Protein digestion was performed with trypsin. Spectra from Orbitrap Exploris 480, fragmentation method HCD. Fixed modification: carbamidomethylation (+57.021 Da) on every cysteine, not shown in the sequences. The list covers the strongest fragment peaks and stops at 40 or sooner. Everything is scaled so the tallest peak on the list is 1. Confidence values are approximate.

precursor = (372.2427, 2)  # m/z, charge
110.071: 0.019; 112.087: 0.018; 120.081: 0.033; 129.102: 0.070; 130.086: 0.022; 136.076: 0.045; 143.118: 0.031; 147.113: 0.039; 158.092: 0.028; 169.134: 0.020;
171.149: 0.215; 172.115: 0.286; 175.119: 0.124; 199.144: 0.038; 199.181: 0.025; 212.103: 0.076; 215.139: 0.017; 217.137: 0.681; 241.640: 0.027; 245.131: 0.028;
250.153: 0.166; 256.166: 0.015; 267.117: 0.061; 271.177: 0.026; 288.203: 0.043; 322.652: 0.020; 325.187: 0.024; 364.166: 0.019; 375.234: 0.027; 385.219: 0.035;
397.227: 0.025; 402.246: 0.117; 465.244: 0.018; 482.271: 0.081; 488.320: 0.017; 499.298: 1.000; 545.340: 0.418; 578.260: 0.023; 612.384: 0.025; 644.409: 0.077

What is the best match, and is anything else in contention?
VVGLISR - 85%; or VVGLSIR - 10%

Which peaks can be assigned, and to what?
m/z 175.119: y1
m/z 375.234: y3
m/z 488.320: y4
m/z 545.340: y5
m/z 644.409: y6
m/z 199.144: b2
m/z 256.166: b3
m/z 158.092: y1-NH3
m/z 171.149: a2
m/z 112.087: immonium R-NH3

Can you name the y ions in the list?
y1, y3, y4, y5 and y6.

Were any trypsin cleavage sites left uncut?
No site was missed.

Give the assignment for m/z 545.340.
At m/z 545.340: y5, corresponding to the last 5 residues (GLISR), charge 1+.